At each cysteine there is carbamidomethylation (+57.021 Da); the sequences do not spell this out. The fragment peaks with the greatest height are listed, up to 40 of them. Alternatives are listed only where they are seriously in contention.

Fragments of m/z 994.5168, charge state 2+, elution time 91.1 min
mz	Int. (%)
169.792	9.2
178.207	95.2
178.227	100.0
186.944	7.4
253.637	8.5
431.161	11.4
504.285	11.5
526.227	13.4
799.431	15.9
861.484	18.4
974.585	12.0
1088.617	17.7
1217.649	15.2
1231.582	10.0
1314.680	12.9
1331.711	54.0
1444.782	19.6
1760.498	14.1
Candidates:
1. EWDLLNENIMLLSK[GG]R [0.99]
Molecular formula: C87H142N24O27S; Calculated monoisotopic mass: 1987.0197 Da; Bonds covered: 8 of 14; Protein's organism: Homo sapiens; Precursor neutral mass: 1987.019 Da; Order taken from the database: E1-D3, M10-L12, S13-R15
Annotation: y(3) +SK[GG]R 504.285; y(6) +MLL 861.484; y(7) +I 974.585; y(8) +N 1088.617; y(9) +E 1217.649; y(10) +N 1331.711; y(11) +L 1444.782; b(3) +EWD 431.161; y(10)-NH3 1314.680; b(4)-H2O 526.227

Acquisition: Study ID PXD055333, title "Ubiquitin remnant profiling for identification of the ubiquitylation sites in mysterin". This one is from Homo sapiens. The sample: strain: HEK293T; material: cells; genotype: mysterin RING finger and ATPase mutant (H4014N/K2426A/K2775A) overexpression; extract: K-ε-GG ubiquitin remnant peptide enrichment. The proteins were cleaved with trypsin. Fragment spectra were generated by HCD and measured on Orbitrap Fusion Lumos.